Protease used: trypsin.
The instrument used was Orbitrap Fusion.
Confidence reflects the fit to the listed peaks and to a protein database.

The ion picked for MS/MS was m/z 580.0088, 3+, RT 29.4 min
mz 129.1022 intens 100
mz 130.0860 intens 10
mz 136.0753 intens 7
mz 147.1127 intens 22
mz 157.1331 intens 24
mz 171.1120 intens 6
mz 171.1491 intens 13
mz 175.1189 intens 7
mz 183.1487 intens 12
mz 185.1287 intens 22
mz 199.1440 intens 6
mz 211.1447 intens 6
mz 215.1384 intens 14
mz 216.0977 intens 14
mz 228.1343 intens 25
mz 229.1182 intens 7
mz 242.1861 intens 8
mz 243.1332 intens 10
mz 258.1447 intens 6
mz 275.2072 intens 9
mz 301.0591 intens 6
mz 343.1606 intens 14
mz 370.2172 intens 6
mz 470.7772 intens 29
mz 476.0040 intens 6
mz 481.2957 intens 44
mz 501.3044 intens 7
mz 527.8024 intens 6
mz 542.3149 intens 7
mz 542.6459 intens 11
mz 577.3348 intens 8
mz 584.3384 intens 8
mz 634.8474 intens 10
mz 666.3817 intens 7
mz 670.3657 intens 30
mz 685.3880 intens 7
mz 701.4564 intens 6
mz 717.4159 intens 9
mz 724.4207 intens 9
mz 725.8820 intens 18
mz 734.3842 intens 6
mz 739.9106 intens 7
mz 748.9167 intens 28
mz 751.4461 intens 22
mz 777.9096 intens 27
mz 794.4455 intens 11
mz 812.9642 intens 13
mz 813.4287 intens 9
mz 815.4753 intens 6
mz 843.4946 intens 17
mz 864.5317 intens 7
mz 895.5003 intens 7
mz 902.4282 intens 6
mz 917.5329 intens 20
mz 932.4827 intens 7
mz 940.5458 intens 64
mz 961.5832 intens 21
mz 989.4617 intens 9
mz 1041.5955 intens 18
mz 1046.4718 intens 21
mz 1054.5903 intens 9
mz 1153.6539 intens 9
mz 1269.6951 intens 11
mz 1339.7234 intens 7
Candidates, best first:
* IKNLDITPPKETLQK, 0.99
Mods: none
Elemental formula: C78H136N20O24
Mass error: +0.5 ppm
Explained intensity: 41%
Bond coverage: 8 of 14
Measured neutral mass: 1737.005 Da
Order not shown by the fragments: N3-L4, P9-Q14
What each peak is: y1-H2O = 129.1022, y8 = 940.5458, y8++ = 470.7772, y13++ = 748.9167, y1 = 147.1127, y9 = 1041.5955, y7 = 843.4946, internal NLD = 343.1606, y14++ = 812.9642, y11 = 1269.6951, y14+++ 13C = 542.6459, y1-NH3 = 130.0860, b5 = 584.3384, b2 = 242.1861, y13-H2O++ = 739.9106, y14+++ = 542.3149, internal PPKETL = 666.3817, y2-NH3 = 258.1447